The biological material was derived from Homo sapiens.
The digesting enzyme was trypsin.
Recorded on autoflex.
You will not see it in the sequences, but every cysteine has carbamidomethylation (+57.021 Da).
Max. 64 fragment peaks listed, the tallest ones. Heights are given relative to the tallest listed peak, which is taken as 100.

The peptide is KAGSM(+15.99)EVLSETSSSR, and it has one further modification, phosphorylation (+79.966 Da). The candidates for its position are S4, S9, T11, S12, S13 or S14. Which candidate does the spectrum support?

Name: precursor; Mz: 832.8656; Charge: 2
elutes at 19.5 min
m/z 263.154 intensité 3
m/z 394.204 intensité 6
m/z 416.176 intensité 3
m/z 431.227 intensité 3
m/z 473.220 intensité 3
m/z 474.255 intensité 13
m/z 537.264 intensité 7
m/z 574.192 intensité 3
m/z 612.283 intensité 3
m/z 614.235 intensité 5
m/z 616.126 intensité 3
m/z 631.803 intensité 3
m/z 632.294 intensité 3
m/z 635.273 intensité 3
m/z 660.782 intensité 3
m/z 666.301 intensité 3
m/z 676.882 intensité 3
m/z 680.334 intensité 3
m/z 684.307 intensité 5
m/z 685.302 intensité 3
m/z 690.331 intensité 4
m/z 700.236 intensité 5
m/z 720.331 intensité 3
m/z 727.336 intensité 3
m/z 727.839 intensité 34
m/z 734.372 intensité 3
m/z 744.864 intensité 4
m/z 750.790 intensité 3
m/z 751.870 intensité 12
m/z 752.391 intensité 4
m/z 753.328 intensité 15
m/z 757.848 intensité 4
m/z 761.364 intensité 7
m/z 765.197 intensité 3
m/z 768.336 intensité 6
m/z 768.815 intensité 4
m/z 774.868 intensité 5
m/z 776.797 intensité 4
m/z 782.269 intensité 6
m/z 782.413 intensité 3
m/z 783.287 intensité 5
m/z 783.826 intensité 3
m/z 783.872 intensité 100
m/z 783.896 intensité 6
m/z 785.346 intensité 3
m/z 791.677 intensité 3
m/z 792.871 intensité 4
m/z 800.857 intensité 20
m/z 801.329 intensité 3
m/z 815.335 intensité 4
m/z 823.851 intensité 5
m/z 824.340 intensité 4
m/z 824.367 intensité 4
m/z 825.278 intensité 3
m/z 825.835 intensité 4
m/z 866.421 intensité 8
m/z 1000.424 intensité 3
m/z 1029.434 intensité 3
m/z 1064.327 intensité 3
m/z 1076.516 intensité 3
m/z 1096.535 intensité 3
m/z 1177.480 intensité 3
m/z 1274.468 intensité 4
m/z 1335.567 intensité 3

On the basis of b6 at 700.236, y7 at 753.328 and y8 at 866.421, the site that fits is S4, not S9. There is a fit between y5 at 537.264, y7 at 753.328 and y8 at 866.421 and S4, and none between y5 at 537.264, y7 at 753.328 and y8 at 866.421 and T11. The evidence from y5 at 537.264, y7 at 753.328 and y8 at 866.421 fits S4 and not S12. S4 is the modified position, so the peptide reads KAGS(+79.97)M(+15.99)EVLSETSSSR.

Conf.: firm, 99%
Fragment ions: b5-98 (473.220), y5 (537.264), y11-18^2+ (612.283), y6 (666.301), y13-98^2+ (684.307), b6 (700.236), y7 (753.328), y14^2+ (768.815), b7-17 (782.269), parent-98^2+ (783.872), parent-18^2+ (823.851), parent-17^2+ (824.340), y8 (866.421), y10-18 (1076.516)